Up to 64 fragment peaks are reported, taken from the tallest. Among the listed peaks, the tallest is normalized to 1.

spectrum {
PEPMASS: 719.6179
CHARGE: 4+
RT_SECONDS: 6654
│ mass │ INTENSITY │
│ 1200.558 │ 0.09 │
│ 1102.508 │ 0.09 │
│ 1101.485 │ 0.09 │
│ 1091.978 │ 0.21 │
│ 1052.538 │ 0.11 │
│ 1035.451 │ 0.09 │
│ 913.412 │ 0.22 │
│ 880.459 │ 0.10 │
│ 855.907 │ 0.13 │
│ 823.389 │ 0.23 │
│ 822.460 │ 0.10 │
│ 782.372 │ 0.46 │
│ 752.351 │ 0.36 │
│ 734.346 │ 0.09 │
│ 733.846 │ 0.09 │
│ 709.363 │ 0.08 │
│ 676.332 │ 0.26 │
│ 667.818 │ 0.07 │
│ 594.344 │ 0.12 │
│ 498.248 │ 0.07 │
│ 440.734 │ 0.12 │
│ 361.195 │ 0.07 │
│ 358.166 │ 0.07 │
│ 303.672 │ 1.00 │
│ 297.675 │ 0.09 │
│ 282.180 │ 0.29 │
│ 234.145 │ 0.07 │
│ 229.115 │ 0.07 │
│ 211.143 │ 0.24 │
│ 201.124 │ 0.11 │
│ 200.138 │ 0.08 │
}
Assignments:
y7: 880.459
y7^2+: 440.734
y8^2+ +D: 498.248
y11^2+ +QLD: 676.332
y12^2+ +D: 733.846
y13^2+ +P: 782.372
y14^2+ +F: 855.907
y15^2+ +D: 913.412
y17^2+ +ED: 1035.451
b2 +IP: 211.143
b3 +A: 282.180
y11-NH3^2+: 667.818
internal AK: 200.138
y12^2+ isotope: 734.346
Best hit: IPAIVAKLEDDFPDQLDDLESGYRR (0.90)
Calculated mass: 2874.4400 Da
Organism: Streptococcus mutans
Precursor neutral mass: 2874.442 Da

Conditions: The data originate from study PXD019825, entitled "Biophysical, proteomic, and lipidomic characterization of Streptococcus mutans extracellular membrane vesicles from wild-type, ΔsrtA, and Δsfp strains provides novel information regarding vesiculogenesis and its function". The origin of the sample is Streptococcus mutans serotype C. Cleaved with trypsin. For these measurements the instrument was Q Exactive HF.